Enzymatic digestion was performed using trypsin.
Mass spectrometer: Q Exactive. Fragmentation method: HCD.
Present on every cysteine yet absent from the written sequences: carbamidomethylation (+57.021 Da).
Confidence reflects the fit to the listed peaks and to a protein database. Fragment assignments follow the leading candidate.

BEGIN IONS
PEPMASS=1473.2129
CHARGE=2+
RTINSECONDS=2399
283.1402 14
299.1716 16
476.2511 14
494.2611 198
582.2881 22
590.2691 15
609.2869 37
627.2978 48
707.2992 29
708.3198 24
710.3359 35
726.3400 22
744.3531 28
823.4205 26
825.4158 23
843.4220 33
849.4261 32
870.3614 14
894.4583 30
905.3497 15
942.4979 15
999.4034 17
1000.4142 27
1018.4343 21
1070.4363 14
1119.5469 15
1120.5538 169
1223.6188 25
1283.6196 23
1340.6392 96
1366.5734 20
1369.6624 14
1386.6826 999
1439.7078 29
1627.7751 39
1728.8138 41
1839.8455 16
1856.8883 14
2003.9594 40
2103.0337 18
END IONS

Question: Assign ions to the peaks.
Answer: 494.26 [y4], 609.29 [y5 +D], 710.34 [y6 +T], 823.42 [y7 +L], 894.46 [y8 +A], 1120.55 [y10 +PE], 1283.62 [y11 +Y], 1340.64 [y12 +G], 1439.71 [y13 +V], 1627.78 [y15 +GM], 1728.81 [y16 +T], 1856.89 [y17 +Q], 2003.96 [y18 +F], 299.17 [b4], 744.35 [b9], 843.42 [b10 +V], 942.50 [b11 +V], 476.25 [y4-H2O], 1839.85 [y17-NH3], 726.34 [b9-H2O], 825.42 [b10-H2O], 627.30 [internal PEALTD]

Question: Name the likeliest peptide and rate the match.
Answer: GAAVSTAGEVVFQTGMVGYPEALTDPSYK [99%]

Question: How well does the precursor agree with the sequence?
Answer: The m/z should be 1473.2155 in theory, so the error is -1.8 ppm.

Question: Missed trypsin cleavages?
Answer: Zero.

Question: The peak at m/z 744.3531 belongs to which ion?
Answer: m/z 744.3531 is labelled b9, which refers to the first 9 residues (GAAVSTAGE), charge 1+.